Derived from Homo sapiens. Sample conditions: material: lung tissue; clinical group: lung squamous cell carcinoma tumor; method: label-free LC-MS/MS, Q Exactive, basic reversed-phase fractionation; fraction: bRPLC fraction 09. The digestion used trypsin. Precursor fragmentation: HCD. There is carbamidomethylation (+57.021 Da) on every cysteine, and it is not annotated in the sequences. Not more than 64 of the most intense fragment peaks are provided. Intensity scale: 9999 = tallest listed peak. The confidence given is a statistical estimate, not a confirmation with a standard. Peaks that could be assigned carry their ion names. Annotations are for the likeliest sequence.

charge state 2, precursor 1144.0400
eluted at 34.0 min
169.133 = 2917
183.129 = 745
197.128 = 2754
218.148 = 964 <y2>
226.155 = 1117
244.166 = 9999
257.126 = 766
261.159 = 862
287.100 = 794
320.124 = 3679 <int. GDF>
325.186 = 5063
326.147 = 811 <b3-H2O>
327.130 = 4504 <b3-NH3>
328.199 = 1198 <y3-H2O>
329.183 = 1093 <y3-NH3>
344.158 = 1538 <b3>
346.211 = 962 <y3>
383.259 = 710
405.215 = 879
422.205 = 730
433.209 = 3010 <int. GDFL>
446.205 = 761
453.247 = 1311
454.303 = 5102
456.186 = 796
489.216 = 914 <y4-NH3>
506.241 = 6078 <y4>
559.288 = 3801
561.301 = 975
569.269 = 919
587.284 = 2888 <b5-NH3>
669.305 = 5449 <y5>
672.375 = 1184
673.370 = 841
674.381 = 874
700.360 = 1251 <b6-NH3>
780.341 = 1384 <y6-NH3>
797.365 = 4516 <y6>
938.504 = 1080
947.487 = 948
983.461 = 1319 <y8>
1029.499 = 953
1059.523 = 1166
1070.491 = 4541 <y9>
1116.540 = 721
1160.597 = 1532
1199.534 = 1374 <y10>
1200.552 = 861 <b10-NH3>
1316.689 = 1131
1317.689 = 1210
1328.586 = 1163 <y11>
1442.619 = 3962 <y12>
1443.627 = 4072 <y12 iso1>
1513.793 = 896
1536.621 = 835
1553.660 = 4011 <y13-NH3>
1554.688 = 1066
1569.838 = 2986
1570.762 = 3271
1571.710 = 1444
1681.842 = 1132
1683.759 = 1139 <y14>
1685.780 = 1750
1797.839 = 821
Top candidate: (+43.01)-KGDFLLQNEESSVQYCQAK (prob. 99%)
Modified residues: carbamylation on the N-terminus
Elemental formula: C97H151N27O35S
Theoretical neutral mass: 2286.0587 Da
Mass error: +3.0 ppm
Intensity explained: 48%
Backbone bonds with an ion: 12 of 18
Protein: Guanylate-binding protein 6 (GBP6, Q6ZN66)
Location: 391-409
Precursor neutral mass: 2286.065 Da
Residues the ladder does not order: K1-D3, F4-L5, L6-Q7, S12-V13, A18-K19